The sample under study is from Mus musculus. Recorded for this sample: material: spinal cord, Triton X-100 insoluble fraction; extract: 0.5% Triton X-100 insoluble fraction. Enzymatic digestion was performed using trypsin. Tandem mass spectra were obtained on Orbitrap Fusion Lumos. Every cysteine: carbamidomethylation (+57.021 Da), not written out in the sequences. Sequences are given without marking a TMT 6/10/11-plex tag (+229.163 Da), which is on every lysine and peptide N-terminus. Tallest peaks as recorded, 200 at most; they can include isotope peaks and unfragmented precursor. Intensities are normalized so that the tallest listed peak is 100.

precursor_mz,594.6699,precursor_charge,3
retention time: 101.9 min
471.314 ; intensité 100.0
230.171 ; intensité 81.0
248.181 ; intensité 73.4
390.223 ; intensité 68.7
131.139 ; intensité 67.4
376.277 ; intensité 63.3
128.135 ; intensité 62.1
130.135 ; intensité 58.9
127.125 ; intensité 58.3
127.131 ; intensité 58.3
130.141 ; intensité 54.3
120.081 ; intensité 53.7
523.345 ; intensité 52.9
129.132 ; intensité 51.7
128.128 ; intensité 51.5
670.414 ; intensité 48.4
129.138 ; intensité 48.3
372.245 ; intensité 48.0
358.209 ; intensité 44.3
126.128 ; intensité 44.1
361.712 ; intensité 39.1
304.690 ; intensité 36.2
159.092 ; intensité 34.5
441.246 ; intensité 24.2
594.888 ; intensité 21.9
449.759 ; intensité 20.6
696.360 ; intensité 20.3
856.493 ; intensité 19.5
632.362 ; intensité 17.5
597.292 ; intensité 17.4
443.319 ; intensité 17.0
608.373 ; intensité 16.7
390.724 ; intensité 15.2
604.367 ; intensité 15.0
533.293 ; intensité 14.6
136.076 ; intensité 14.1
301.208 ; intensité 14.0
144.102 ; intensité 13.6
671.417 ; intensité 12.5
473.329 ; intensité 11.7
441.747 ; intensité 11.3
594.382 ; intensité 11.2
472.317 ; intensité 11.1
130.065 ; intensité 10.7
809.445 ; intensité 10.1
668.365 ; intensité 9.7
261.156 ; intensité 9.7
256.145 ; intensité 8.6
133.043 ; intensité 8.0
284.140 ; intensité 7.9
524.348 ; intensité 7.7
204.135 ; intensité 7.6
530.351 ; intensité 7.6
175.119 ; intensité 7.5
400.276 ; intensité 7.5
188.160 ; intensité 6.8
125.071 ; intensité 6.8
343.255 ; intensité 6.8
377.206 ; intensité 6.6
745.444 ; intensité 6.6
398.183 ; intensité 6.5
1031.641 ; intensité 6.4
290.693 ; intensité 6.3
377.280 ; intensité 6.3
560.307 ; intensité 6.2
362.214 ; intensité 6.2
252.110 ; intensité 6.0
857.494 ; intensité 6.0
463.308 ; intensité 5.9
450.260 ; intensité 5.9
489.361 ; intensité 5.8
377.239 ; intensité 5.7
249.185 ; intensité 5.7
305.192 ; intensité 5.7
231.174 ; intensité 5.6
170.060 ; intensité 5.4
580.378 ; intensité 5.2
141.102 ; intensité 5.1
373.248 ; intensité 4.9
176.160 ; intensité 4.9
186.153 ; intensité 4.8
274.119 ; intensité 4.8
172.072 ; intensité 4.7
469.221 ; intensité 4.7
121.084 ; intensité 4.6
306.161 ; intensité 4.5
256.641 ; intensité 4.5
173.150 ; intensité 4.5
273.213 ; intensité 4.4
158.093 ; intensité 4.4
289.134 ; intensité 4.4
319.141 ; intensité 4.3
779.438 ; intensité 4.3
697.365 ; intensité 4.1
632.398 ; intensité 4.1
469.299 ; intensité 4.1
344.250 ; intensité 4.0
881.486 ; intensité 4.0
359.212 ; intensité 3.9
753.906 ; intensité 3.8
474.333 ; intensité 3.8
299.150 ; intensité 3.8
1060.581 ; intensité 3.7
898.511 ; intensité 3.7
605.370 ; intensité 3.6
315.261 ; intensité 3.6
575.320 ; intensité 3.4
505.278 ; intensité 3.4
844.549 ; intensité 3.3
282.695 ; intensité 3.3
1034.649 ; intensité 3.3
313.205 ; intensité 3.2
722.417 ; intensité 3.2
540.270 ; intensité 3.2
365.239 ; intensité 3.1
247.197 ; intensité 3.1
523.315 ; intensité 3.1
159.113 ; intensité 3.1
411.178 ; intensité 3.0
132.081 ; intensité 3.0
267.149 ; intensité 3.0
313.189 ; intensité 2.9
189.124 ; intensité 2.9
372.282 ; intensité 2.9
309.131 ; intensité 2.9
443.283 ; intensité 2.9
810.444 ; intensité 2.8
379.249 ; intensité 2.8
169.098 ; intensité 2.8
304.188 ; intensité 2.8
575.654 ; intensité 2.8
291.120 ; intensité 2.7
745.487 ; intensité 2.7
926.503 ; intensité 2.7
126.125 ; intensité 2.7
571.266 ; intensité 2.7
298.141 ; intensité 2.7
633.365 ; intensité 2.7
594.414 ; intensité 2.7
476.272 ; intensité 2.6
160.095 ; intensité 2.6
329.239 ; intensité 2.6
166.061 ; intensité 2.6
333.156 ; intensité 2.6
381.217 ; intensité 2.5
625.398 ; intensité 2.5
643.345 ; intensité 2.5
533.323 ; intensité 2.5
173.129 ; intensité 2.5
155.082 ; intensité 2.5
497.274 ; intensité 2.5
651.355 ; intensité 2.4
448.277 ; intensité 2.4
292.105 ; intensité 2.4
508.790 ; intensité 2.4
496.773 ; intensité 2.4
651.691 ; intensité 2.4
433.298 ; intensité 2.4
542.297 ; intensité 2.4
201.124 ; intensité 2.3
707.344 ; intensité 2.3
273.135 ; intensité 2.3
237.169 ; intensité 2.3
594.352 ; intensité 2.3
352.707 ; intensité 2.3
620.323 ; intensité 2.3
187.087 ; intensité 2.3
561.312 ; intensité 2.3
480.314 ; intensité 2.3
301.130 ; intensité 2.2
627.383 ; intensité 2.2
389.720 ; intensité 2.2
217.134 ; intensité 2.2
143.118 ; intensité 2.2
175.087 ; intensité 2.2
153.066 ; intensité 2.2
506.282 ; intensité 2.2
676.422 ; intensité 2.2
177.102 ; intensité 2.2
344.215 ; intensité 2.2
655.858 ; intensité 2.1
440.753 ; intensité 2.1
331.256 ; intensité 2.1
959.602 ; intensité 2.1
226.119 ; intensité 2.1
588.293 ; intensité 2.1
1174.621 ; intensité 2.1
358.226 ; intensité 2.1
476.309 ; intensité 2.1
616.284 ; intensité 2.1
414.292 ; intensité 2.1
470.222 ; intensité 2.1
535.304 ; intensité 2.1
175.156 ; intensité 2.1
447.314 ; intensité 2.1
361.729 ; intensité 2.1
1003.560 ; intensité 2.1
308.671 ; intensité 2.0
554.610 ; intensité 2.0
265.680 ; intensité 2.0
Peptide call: AAVHNGFWFFK
Confidence: 0.99
Elemental formula: C83[13C]8H126N18[15N]2O17
Share of listed intensity explained: 63%
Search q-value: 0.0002
Measured neutral mass: 1780.988 Da
Peaks accounted for:
b(3) 471.314
whole tag 230.171
b(6)++ 390.223
reporter ion 131.139
y(1) 376.277
reporter ion 128.135
reporter ion 130.135
reporter ion 127.125
reporter ion 127.131
reporter ion 130.141
F immonium 120.081
y(2) 523.345
reporter ion 129.132
reporter ion 128.128
y(3) 670.414
reporter ion 129.138
b(2) 372.245
reporter ion 126.128
b(5)++ 361.712
b(4)++ 304.690
W immonium 159.092
y(4) 856.493
a(3) 443.319
b(4) 608.373
b(6)++ isotope 390.724
b(1) 301.208
y(3) isotope 671.417
b(3) isotope 472.317
y(2) isotope 524.348
y(1) isotope 377.280
b(5)++ isotope 362.214
HN internal 252.110
y(4) isotope 857.494
b(4)++ isotope 305.192
whole tag isotope 231.174
a(4) 580.378
b(2) isotope 373.248
NG internal 172.072
F immonium isotope 121.084
a(1) 273.213
NGF internal 319.141
b(6) 779.438
a(2) 344.250
y(6) 1060.581
a(7) 898.511
b(5) 722.417
HNG internal 309.131
b(7) 926.503
reporter ion 126.125
W immonium isotope 160.095
b(6)-H2O++ 381.217
b(5)-H2O++ 352.707
y(7) 1174.621
y(5) 1003.560